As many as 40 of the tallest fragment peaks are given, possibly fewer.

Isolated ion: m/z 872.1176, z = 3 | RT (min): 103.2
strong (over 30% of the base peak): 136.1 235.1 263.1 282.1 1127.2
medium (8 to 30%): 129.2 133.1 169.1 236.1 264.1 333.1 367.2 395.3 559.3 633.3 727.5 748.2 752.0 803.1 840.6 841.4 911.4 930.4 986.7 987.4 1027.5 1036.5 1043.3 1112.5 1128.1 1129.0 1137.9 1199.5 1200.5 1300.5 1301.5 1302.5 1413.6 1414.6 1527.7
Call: VYVPALIFGQLLTSSNYDDDQKK
Certainty: confident
Modifications: none
Theoretical neutral mass: 2613.3326 Da
Error: -0.6 ppm
Share of listed intensity explained: 54%
Backbone bonds with an ion: 11 of 22
Measured neutral mass: 2613.331 Da
Order taken from the database: V1-Y2, P4-A5, I7-L11, S15-N16, D19-K23
Fragment annotation:
263.1,b2
235.1,a2
1127.2,y20 2+
136.1,imm. Y
1413.6,y12
1300.5,y11
1199.5,y10
1112.5,y9
633.3,y5
911.4,y7
1301.5,y11 isotope
748.2,y6
986.7,y17 2+
1200.5,y10 isotope
1043.3,y18 2+
1414.6,y12 isotope
752.0,b14 2+ or y20 3+

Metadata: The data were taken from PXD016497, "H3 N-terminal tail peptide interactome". Sample: Xenopus laevis. Experimental condition: material: egg extract; extract: biotinylated H3.3 N-terminal tail peptide pull-down, streptavidin beads. Digestion: trypsin. Instrument and fragmentation method: Orbitrap Fusion, HCD. MS2 resolution: low (0.5 m/z tolerance).